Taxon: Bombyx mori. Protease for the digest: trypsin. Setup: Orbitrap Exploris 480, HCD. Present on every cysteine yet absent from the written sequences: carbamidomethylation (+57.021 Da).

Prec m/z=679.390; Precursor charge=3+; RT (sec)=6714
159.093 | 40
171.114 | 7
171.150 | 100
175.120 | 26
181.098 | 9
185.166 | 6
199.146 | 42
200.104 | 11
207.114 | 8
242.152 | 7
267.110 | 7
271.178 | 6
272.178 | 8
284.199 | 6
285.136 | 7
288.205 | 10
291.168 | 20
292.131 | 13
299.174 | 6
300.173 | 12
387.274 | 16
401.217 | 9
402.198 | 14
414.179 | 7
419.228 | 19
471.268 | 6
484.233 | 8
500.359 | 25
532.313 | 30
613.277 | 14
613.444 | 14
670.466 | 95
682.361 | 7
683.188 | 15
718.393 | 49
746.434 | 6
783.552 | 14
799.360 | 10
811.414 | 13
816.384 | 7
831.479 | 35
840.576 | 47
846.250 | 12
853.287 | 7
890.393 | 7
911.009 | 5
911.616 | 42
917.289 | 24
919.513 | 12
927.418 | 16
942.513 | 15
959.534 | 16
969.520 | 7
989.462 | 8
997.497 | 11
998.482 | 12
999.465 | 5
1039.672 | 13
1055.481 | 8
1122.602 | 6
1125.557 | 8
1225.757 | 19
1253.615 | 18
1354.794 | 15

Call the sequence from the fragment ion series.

The precursor at m/z 679.390 with charge 3+ has a neutral mass of 2035.148 Da.

y series from the C-terminal end, starting value H2O + H+ (19.018):
y1 175.120: +156.102 = R
y2 288.205: +113.085 = L/I
y3 387.274: +99.069 = V
y4 500.359: +113.085 = L/I
y5 613.444: +113.085 = L/I
y6 670.466: +57.022 = G
y7 783.552: +113.086 = L/I
y8 840.576: +57.024 = G
y9 911.616: +71.040 = A
y10 1039.672: +128.056 = Q
y11 1225.757: +186.085 = W
y12 1354.794: +129.037 = E
Delta (MH+ - last y): 681.36 = a gap of unknown composition

b ions: N-terminus first, starting mass one proton (1.007):
b2 199.146: +198.139 = possibly V + V
b? 811.414: +612.268 = a gap of unknown composition
b? 997.497: +186.083 = W
b? 1125.557: +128.060 = Q
b? 1253.615: +128.058 = perhaps Q, or A + G (order unknown)

Between the cleavages of b 199.146 and y 1354.794, by the precursor mass: 483.22 = a gap of unknown composition

These singly charged ions give only part of the sequence: [198.139][483.22]EWQAGLGLLVLR. I and L are not distinguished.

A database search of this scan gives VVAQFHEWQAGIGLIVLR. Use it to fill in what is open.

198.139 = VV (calculated 198.137)
483.22 = AQFH (calculated 483.223)
The whole peptide comes to 2035.137 Da, against 2035.148 measured.

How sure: secure, 99%
What each peak is: 159.093 = W immonium, 171.114 = internal VA, 171.150 = a2, 175.120 = y1, 199.146 = b2, 200.104 = internal AQ, 242.152 = internal AGI, 267.110 = internal HE, 271.178 = y2-NH3, 284.199 = internal IGL, 285.136 = internal FH, 288.205 = y2, 299.174 = internal VAQ, 387.274 = y3, 414.179 = internal FHE, 484.233 = internal AQFH, 500.359 = y4, 613.444 = y5, 670.466 = y6, 746.434 = y13++, 783.552 = y7, 811.414 = b7, 840.576 = y8, 911.009 = y16-NH3++, 911.616 = y9, 919.513 = y16++, 997.497 = b8, 1039.672 = y10, 1125.557 = b9, 1225.757 = y11, 1253.615 = b11, 1354.794 = y12